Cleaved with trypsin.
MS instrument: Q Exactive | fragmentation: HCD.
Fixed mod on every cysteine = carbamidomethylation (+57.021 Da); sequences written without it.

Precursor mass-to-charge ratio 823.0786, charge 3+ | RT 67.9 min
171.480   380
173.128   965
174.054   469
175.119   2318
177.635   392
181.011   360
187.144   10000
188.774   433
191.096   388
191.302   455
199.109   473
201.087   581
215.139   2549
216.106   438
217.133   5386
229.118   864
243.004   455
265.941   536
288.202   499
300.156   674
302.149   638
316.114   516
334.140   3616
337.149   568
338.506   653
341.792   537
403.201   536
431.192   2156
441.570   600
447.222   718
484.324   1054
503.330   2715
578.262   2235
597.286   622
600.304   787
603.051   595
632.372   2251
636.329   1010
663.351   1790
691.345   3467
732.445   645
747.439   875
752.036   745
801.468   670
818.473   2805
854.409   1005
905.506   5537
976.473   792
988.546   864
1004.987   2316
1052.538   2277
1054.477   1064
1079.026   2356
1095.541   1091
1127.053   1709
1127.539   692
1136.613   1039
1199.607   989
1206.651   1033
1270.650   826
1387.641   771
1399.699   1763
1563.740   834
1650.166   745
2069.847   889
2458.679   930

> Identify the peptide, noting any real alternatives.
TLPFGEFLYEAFM[Oxidation]SSVESLKR 98%

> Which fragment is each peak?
{"175.119": "y1", "187.144": "a2", "201.087": "int(EA)", "215.139": "b2", "229.118": "int(VE)", "302.149": "int(PFG)", "334.140": "int(FGE)", "431.192": "int(PFGE)", "447.222": "int(GEFL)", "503.330": "y4", "578.262": "int(PFGEF)", "600.304": "y10^2", "632.372": "y5", "691.345": "y12-H2O^2", "818.473": "y7", "905.506": "y8", "976.473": "y16^2", "988.546": "y9-CH4SO", "1004.987": "y17^2", "1052.538": "y9", "1127.053": "y19^2", "1199.607": "y10", "1206.651": "y11-CH4SO", "1270.650": "y11", "1399.699": "y12"}

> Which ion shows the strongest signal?
The peak at m/z 187.144 is a2: the first 2 residues (TL), charge 1+, minus CO.